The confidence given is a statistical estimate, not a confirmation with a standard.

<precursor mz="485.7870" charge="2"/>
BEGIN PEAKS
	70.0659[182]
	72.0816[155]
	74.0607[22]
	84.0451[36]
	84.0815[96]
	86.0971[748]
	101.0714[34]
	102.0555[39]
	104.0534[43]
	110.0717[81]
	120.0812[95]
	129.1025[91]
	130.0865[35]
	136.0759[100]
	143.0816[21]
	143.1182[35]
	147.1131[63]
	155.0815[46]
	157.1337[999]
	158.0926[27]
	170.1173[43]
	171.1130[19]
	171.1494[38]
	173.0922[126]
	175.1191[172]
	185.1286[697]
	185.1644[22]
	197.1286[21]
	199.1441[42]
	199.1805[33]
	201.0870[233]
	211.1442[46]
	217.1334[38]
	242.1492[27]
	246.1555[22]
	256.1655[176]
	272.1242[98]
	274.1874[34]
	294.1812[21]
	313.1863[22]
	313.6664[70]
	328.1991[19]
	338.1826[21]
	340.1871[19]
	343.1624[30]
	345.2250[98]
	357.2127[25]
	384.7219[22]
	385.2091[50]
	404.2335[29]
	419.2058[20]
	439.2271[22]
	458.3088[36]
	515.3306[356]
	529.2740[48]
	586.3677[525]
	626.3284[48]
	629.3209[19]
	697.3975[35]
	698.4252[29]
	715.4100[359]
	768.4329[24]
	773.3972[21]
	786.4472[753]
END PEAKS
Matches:
* ALAEAGLAVR | secure
Theoretical neutral mass: 969.5607 Da; Precursor mass error: -1.3 ppm; Explained intensity: 78%; Backbone bonds with an ion: 8 of 9; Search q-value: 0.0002; Residues the ladder does not order: A1-L2
What each peak is:
V immonium	72.0816
E-H2O immonium	84.0451
L/I immonium	86.0971
E immonium	102.0555
GL-CO internal	143.1182
a2	157.1337
y1-NH3	158.0926
GL internal	171.1130
AE-CO internal	173.0922
y1	175.1191
b2	185.1286
AE internal	201.0870
AGL internal	242.1492
b3	256.1655
AEA internal	272.1242
y2	274.1874
AGLA internal	313.1863
y3-NH3	328.1991
y3	345.2250
a4	357.2127
y8-H2O++	384.7219
b4	385.2091
y4	458.3088
y5	515.3306
y6	586.3677
y7	715.4100
y8-H2O	768.4329
y8	786.4472

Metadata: Derived from Methylocystis hydrogenophila. Sample details: strain: SC2; material: cells. Proteolysis was carried out with trypsin. The mass spectrometer was Q Exactive.